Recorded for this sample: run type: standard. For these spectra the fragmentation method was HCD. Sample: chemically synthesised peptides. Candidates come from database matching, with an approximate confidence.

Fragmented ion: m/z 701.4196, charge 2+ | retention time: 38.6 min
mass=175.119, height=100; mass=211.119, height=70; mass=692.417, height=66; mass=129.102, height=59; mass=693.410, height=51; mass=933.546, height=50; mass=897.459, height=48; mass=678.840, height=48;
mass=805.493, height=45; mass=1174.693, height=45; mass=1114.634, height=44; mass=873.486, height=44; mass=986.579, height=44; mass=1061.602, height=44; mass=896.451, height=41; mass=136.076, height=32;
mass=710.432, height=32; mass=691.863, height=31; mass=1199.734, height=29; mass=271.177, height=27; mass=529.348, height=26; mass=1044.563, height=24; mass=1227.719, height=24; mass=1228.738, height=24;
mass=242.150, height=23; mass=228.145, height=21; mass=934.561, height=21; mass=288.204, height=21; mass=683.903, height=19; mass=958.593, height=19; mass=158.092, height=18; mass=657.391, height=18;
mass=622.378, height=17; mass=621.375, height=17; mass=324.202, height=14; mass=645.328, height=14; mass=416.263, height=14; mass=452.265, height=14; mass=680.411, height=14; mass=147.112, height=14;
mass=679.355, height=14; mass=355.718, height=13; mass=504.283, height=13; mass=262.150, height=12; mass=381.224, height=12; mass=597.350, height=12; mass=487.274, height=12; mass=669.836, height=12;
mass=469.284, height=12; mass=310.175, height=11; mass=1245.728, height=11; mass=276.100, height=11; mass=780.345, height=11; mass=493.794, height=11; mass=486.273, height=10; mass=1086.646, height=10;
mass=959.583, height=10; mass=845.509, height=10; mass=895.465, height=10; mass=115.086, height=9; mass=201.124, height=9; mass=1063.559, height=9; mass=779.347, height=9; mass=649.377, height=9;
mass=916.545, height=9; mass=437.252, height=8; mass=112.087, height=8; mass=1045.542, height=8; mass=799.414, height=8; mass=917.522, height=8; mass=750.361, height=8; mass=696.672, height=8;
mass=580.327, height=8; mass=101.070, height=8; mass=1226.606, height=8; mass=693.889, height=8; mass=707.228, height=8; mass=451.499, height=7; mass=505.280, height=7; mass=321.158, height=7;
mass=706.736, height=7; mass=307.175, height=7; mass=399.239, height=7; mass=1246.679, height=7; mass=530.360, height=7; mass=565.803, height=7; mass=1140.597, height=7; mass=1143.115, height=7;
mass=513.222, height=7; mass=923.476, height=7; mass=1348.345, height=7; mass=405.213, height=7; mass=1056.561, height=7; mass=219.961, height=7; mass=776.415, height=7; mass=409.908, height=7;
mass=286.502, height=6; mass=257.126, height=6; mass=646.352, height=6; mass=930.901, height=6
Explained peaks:
ion	m/z
y1	175.119
y2	288.204
y3	416.263
y4	529.348
y5	692.417
y6	805.493
y7	933.546
y8	1061.602
y9	1174.693
b2	228.145
b4	469.284
b5	597.350
b6	710.432
b6++	355.718
b7	873.486
b7++	437.252
b8	986.579
b8++	493.794
b9	1114.634
b10	1227.719
y1-NH3	158.092
y2-NH3	271.177
y3-NH3	399.239
y8-NH3	1044.563
y10-NH3++	657.391
b2-NH3	211.119
b3-NH3	324.202
b4-NH3	452.265
b5-NH3	580.327
b6-NH3	693.410
a9	1086.646
int(LQ)	242.150
int(QQ)	257.126
int(QLY)	405.213
imm(Q)	101.070
imm(R-NH3)	112.087
imm(Y)	136.076
Ranked matches:
1. ARLQQLYLQLR - 0.99
Modifications: none
Error: -0.4 ppm
Intensity explained: 55%
Observed mass: 1400.825 Da
Order not shown by the fragments: A1-R2